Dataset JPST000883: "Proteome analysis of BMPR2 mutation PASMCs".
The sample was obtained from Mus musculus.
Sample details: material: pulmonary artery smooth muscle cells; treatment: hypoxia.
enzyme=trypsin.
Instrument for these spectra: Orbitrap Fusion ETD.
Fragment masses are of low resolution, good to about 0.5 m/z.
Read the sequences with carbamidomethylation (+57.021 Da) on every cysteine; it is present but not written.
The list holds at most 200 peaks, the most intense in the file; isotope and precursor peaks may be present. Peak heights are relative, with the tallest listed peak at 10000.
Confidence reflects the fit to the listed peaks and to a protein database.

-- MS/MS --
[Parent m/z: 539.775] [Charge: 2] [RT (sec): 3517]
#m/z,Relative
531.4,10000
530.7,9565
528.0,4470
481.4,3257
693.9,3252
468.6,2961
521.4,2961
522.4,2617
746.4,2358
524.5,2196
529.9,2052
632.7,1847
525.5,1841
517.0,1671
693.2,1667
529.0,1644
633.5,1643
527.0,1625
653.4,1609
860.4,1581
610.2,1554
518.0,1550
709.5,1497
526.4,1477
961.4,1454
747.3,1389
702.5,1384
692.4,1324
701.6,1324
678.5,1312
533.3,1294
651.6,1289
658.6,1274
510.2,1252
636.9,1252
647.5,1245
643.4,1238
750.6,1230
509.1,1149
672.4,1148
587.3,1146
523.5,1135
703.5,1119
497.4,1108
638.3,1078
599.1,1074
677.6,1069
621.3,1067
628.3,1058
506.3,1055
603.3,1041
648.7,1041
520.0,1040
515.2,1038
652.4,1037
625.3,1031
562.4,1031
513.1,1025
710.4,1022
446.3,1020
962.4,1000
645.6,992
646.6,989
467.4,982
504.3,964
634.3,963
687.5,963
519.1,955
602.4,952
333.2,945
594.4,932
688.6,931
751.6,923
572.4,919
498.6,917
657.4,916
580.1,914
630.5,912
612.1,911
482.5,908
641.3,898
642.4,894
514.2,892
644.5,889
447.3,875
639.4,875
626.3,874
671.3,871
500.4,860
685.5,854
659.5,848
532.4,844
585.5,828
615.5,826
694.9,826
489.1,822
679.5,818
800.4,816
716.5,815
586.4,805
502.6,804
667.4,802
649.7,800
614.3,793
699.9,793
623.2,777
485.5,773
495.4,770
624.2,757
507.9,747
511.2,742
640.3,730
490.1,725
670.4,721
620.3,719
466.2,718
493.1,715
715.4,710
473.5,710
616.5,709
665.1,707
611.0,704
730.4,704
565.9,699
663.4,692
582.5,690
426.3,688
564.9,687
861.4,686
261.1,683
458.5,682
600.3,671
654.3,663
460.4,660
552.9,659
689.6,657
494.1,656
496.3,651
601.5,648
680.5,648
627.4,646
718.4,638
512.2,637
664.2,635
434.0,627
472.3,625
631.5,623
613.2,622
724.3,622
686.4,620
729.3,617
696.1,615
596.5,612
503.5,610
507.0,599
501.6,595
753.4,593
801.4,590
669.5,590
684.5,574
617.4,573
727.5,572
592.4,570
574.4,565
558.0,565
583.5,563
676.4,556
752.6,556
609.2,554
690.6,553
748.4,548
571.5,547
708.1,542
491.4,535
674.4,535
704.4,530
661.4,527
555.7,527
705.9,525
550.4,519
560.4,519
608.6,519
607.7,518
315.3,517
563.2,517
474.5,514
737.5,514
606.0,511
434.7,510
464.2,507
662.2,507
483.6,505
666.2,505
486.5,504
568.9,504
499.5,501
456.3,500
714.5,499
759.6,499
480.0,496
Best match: FLADDALNTV, 99%
Mods: none
Calculated mass: 1077.5342 Da
Intensity explained: 10%
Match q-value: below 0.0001
Protein: Epithelial discoidin domain-containing receptor 1 (Ddr1, Q03146)
Residues: 902-911
Precursor neutral mass: 1077.535 Da
Order not shown by the fragments: F1-L2, A3-D5
Peak identities:
b(2) 261.1
y(3) 333.2
y(4) 446.3
prec-H2O(2+) 530.7
b(5) 562.4
b(5) isotope 563.2
b(7) 746.4
b(8) 860.4
b(8) isotope 861.4
b(9) 961.4
b(9) isotope 962.4